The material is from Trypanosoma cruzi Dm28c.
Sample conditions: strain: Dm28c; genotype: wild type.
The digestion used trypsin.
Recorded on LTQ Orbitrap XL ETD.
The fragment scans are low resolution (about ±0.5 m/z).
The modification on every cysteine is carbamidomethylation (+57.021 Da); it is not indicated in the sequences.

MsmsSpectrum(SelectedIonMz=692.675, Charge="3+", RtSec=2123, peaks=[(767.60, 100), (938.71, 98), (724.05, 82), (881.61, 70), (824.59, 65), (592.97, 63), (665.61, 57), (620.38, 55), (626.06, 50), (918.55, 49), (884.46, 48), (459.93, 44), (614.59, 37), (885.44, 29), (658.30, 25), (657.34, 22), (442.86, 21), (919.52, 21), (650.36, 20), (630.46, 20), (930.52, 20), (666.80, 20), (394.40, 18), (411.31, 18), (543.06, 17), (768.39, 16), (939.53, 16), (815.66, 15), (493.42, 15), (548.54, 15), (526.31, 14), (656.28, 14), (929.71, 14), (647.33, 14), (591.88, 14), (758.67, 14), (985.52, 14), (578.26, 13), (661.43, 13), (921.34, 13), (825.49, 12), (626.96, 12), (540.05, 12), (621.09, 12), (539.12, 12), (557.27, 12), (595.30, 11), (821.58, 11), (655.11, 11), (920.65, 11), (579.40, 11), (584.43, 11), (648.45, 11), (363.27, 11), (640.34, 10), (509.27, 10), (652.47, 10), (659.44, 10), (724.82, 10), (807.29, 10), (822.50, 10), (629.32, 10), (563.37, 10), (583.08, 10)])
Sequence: SLNNNSVYAQTPHSTSSLR
Confidence: 0.99
PTMs: none | Elemental formula: C86H138N28O32 | Bond coverage: 11 of 18 | Protein: Flagellar attachment zone protein 1 conserved domain-containing protein (TCDM_05004, V5AZQ0) | Taxon: Trypanosoma cruzi | Measured neutral mass: 2075.003 Da | Stretches of unproven order: S1-L2, V7-Y8, P12-H13, T15-R19
Fragment annotation: 493.42: y9++ | 557.27: y10++ | 563.37: y5 | 592.97: y11++ | 626.06: y17+++ | 650.36: y6 | 724.05: y13++ | 767.60: y14++ | 824.59: y15++ | 881.61: y16++ | 884.46: y8 | 885.44: y8 isotope | 938.71: y17++ | 985.52: y9